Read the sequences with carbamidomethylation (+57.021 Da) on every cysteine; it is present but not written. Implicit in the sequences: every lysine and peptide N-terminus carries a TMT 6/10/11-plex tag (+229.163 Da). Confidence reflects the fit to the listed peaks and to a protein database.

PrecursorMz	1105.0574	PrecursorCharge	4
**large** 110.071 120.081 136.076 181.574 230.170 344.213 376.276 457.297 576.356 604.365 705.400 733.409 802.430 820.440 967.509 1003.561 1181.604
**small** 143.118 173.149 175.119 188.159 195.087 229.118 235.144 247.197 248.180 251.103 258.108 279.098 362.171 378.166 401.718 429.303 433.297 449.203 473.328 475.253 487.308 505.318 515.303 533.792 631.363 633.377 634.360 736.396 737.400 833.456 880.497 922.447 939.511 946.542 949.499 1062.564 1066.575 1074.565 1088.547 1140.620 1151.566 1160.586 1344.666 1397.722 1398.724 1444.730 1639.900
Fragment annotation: 376.28 is y1; 505.32 is y2; 576.36 is y3; 705.40 is y4; 833.46 is y5; 946.54 is y6; 1003.56 is y7; 1140.62 is y8; 1397.72 is y11; 344.21 is b1; 457.30 is b2; 604.37 is b3; 733.41 is b4; 820.44 is b5; 967.51 is b6; 1066.58 is b7; 1181.60 is b8; 1344.67 is b9; 487.31 is y2-18; 1151.57 is y17-17^2; 802.43 is b5-18; 949.50 is b6-18; 1444.73 is b21-17^2; 429.30 is a2; 939.51 is a6; 195.09 is HG internal; 229.12 is VE internal; 251.10 is DY-28 internal; 258.11 is EQ internal; 279.10 is DY internal; 362.17 is FVD internal; 378.17 is VDY internal; 449.20 is SFVD internal; 110.07 is immonium H; 120.08 is immonium F; 136.08 is immonium Y; 230.17 is tag ion; 1398.72 is y11 13C
Best candidate: NIFESFVDYVAVEQLDGDNKYDAGEHGLQEAEK (0.99)
Monoisotopic mass: 4416.2006 Da | Precursor mass error: -0.0 ppm | Bonds covered: 18 of 32 | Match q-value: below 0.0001 | Measured neutral mass: 4416.200 Da | Residues the ladder does not order: V10-D22, A23-E25

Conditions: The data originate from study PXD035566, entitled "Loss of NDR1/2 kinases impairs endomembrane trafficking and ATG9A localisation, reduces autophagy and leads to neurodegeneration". Species: Mus musculus. Sample conditions: strain: C57BL/6J background; material: hippocampus; time: postnatal day 20; extract: total proteome (phospho-enrichment flow-through), high-pH reversed-phase fraction; tmt mix: 5 control and 5 Ndr1/2 double knockout hippocampi; fraction: high-pH fraction 4. Protease for the digest: trypsin. MS2 spectra: HCD, acquired on Orbitrap Eclipse.